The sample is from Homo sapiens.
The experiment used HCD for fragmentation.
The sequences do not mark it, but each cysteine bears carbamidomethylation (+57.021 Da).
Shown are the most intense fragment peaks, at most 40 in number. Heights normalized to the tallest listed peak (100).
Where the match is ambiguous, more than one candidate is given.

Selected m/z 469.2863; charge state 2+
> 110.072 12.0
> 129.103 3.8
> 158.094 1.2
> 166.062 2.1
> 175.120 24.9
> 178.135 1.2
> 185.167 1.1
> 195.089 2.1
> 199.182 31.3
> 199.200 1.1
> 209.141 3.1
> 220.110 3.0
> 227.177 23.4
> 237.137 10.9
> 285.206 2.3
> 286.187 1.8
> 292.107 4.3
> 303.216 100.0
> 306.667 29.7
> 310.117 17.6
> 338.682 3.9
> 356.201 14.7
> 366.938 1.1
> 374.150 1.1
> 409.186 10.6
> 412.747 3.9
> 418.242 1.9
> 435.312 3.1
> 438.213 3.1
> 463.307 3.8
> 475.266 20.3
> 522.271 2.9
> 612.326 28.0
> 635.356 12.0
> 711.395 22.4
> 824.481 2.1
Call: LLVHGDKR
Estimated probability: 99%
Modified residues: none
Chemical formula: C41H72N14O11
Intensity explained: 94%
Organism: Homo sapiens
Measured neutral mass: 936.558 Da
Peak identities: 110.072 imm(H); 158.094 y1-NH3; 175.120 y1; 195.089 internal-HG; 199.182 a2; 209.141 internal-VH-CO; 227.177 b2; 237.137 internal-VH; 285.206 y2-H2O; 286.187 y2-NH3; 303.216 y2; 306.667 y5++; 310.117 internal-HGD; 356.201 y6++; 409.186 internal-VHGD; 412.747 y7++; 418.242 y3; 435.312 a4; 438.213 internal-HGDK; 463.307 b4; 475.266 y4; 612.326 y5; 635.356 b6; 711.395 y6; 824.481 y7